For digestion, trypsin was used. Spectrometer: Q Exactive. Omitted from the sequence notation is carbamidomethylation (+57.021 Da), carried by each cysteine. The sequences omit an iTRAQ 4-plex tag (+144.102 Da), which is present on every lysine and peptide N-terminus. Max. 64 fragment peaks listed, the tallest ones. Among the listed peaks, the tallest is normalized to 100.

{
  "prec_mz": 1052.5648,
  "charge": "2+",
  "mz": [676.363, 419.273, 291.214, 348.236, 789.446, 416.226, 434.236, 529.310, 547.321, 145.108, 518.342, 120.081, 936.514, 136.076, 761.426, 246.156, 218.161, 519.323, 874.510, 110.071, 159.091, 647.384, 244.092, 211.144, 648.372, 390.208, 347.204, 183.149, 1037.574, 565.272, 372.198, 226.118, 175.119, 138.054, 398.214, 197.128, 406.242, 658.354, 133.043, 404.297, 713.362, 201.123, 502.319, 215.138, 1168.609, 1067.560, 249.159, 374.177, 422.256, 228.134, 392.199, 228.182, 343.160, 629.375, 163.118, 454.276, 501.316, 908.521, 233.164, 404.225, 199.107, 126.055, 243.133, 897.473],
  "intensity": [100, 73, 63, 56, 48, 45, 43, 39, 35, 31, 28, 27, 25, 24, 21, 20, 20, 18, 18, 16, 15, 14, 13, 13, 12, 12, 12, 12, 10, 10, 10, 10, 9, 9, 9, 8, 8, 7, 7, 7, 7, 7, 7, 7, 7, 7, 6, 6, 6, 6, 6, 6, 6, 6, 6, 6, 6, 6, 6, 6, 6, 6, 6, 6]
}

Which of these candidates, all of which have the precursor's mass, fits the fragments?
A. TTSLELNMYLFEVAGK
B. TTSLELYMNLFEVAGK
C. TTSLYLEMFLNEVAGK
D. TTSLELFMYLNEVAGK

Result: D, TTSLELFMYLNEVAGK.

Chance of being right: 99%
Peak labels: 120.08 [imm F], 136.08 [imm Y], 145.11 [cleaved tag], 201.12 [int(SL)], 215.14 [int(LE-CO)], 218.16 [a1], 228.13 [int(LN)], 243.13 [int(LE)], 244.09 [int(NE)], 246.16 [b1], 291.21 [y1], 343.16 [int(NEV)], 347.20 [b2], 348.24 [y2], 392.20 [int(LFM)], 406.24 [a3], 416.23 [b3-H2O], 419.27 [y3], 434.24 [b3], 501.32 [y4-NH3], 518.34 [y4], 519.32 [a4], 529.31 [b4-H2O], 547.32 [b4], 629.38 [y5-H2O], 647.38 [y5], 648.37 [a5], 676.36 [b5], 761.43 [y6], 789.45 [b6], 874.51 [y7], 908.52 [a7], 936.51 [b7], 1037.57 [y8], 1067.56 [b8], 1168.61 [y9]